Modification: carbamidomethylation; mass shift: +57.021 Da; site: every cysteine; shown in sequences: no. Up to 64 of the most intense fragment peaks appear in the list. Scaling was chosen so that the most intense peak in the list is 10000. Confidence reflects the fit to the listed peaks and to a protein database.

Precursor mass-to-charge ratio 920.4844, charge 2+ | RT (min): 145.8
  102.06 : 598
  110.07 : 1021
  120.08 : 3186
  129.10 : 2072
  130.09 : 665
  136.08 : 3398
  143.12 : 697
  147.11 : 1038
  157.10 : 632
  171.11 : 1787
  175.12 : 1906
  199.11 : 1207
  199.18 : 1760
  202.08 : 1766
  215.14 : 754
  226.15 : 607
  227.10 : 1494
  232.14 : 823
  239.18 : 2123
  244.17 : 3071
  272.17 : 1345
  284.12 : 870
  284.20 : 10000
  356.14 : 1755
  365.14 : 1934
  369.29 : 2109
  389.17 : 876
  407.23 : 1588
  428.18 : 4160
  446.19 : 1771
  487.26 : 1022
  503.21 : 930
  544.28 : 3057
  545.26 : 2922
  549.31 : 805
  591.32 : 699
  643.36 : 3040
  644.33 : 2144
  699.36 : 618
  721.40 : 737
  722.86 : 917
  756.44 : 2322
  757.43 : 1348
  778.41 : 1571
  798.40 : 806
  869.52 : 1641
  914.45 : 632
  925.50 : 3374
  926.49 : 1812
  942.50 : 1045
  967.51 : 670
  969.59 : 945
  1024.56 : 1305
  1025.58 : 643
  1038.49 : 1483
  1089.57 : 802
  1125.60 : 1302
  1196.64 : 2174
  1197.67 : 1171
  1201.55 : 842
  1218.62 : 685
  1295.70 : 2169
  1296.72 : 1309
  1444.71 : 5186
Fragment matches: imm(F) 120.08, y1 175.12, y2 232.14, b3-H2O 284.12, b4 389.17, b5-H2O 428.18, b5 446.19, b6 545.26, y5 549.31, b7 644.33, y7 721.40, y8 778.41, b9-H2O 798.40, y9 925.50, y10 1024.56, y11 1125.60, y12 1196.64, y13 1295.70
Putative IDs:
1. [+27.9949]-SSVSGVVATVFGATGFLGR, 0.80

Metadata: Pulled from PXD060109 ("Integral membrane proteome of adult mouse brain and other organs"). Origin (species): Mus musculus. Sample conditions: genotype: wild type; material: forebrain; extract: integral membrane fraction (carbonate-extracted); time: adult. Enzyme: trypsin.